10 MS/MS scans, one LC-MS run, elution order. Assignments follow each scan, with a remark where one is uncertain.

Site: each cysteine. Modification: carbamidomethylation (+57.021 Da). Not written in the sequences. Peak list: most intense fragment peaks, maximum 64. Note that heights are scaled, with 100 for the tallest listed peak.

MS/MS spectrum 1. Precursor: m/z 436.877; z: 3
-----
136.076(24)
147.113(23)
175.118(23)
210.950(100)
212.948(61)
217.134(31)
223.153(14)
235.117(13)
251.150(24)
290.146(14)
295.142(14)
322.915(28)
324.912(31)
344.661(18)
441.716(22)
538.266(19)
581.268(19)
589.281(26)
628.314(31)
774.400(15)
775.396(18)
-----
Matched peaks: none made
First choice: no reliable match

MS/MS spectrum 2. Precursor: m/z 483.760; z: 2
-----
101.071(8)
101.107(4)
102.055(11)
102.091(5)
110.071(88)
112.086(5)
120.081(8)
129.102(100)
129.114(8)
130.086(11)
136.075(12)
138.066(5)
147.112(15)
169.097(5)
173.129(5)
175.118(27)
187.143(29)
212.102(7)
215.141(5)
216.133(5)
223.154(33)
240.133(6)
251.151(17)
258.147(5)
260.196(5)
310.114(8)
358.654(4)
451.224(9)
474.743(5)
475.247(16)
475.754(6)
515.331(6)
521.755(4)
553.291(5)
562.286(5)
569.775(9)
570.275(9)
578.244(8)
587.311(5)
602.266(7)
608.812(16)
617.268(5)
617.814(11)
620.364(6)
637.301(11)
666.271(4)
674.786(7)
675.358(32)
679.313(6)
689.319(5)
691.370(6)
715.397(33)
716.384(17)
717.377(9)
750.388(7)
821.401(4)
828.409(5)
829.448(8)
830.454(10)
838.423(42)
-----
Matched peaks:
* 175.118 = y1
* 515.331 = y4
* 675.358 = y5
* 838.423 = y6
* 679.313 = b5
* 821.401 = y6-NH3
* 101.107 = a1
* 475.247 = prec-NH3++
* 101.071 = imm Q
* 112.086 = imm R-NH3
* 129.114 = imm R
* 136.075 = imm Y
First choice: KYCQVIR
Confidence: 0.90
Also possible: none in contention
Elemental formula: C42H71N13O11S
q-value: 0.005

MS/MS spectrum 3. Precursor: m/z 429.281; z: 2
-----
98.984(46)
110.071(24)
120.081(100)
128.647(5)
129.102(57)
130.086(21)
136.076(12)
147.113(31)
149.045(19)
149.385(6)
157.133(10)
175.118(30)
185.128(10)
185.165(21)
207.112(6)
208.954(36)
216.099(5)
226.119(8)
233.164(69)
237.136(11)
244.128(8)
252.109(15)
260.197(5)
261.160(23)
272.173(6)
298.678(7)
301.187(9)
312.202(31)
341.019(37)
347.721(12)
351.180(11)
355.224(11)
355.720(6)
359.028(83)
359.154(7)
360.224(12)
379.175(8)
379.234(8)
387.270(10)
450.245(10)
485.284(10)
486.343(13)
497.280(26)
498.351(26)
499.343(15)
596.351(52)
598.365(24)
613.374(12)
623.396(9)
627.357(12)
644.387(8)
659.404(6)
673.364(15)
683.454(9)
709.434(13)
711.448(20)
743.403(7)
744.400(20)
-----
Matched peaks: none made
First choice: unidentified

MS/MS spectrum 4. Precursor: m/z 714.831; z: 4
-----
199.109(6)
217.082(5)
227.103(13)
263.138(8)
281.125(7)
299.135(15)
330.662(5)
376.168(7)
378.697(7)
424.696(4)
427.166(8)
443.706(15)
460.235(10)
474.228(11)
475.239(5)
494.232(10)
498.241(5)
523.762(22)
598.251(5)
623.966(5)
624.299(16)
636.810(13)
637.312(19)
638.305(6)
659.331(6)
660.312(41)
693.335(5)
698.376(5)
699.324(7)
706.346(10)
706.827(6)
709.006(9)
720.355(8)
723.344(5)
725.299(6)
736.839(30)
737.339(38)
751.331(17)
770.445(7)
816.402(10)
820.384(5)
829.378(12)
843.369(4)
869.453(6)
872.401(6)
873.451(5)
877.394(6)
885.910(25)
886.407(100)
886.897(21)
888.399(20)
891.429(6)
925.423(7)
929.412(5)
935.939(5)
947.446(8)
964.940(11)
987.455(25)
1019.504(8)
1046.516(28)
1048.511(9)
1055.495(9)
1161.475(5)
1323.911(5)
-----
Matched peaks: none made
First choice: not identified

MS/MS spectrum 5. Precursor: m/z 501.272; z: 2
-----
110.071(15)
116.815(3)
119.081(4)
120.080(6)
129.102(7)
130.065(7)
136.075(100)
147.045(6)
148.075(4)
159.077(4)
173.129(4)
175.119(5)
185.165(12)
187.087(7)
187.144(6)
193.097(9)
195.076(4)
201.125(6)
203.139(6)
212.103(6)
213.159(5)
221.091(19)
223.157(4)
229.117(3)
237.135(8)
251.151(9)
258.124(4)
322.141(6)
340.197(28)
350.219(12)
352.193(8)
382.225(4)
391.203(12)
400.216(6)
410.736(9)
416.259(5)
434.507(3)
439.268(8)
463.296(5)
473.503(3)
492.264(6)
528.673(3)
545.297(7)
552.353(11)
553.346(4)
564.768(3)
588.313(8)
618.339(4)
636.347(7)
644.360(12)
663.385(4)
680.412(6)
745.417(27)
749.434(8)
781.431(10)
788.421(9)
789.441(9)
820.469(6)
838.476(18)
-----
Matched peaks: none made
First choice: not identified

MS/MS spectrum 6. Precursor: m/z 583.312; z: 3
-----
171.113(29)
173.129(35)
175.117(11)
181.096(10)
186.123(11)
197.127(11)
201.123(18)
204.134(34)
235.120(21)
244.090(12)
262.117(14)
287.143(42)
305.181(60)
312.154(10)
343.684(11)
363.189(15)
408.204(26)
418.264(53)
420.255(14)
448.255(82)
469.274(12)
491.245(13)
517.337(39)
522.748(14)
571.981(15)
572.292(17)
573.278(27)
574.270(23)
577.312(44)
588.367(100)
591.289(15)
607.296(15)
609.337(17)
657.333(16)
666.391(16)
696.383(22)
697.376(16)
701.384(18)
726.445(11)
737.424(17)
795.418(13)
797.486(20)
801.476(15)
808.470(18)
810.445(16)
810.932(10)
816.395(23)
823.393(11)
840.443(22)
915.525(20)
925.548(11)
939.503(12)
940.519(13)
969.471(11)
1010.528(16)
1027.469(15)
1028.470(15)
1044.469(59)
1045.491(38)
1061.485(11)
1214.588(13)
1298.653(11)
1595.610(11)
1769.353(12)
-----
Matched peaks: none made
First choice: not identified

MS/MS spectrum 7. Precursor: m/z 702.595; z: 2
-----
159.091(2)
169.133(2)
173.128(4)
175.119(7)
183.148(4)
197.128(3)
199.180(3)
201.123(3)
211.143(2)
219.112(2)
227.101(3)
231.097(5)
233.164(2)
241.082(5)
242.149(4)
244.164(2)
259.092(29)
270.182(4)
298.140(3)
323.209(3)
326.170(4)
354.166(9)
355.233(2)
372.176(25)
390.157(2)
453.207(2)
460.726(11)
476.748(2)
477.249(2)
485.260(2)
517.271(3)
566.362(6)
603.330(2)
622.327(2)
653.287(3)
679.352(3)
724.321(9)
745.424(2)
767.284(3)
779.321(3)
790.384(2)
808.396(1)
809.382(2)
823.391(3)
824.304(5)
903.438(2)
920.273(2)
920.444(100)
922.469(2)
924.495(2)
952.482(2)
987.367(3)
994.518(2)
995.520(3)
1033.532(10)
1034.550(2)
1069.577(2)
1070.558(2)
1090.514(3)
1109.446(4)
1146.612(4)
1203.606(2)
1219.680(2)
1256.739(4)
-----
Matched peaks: none made
First choice: no reliable match
Part of the spectrum fits: EEIIPVAAEYDR, 2+, precursor 702.85. Ions: y1 175.119, b2 259.092, b3 372.176, y3 453.207, b4 485.260, y5 653.287, y6 724.321, y7 823.391, y8 920.444, y9 1033.532, y10 1146.612

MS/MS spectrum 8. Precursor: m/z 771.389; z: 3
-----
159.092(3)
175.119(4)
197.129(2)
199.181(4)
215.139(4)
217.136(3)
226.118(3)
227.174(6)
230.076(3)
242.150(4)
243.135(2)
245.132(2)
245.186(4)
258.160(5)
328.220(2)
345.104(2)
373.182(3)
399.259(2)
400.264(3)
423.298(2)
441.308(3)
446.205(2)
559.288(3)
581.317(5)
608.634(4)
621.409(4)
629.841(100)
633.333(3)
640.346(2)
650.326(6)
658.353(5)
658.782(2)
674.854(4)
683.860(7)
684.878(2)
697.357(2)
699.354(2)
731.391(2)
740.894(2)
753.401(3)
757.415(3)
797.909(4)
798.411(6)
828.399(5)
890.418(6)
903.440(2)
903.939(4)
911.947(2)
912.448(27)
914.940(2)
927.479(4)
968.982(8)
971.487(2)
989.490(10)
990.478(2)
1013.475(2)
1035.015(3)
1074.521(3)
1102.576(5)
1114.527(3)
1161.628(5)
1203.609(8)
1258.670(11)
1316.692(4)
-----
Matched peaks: none made
First choice: none found

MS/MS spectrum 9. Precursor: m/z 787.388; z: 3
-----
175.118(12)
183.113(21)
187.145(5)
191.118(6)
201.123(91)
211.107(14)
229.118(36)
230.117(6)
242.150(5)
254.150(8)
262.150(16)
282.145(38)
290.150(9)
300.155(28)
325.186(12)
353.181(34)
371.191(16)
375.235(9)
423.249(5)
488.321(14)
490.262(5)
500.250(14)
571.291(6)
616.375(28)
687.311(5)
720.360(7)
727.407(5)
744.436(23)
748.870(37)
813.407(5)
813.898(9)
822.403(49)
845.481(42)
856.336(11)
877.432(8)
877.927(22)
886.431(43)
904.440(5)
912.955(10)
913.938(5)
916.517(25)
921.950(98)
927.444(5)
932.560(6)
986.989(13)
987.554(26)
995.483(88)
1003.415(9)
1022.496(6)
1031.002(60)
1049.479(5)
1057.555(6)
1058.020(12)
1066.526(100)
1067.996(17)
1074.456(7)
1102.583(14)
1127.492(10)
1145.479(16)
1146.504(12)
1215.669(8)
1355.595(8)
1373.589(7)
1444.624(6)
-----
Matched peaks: none made
First choice: unknown

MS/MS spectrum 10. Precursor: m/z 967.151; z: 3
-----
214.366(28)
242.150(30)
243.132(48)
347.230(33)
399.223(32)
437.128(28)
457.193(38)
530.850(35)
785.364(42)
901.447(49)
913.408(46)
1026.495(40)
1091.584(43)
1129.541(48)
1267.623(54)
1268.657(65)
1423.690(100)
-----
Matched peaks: none made
First choice: unidentified

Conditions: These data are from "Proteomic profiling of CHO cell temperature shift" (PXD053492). The biological source of the sample is Cricetulus griseus. Sample details: strain: CHO-K1 (monoclonal antibody producing); material: cells; medium: SFM-II; treatment: temperature shift to 31 °C. The proteins underwent trypsin digestion. The spectra come from Orbitrap Eclipse, and fragmentation was by HCD.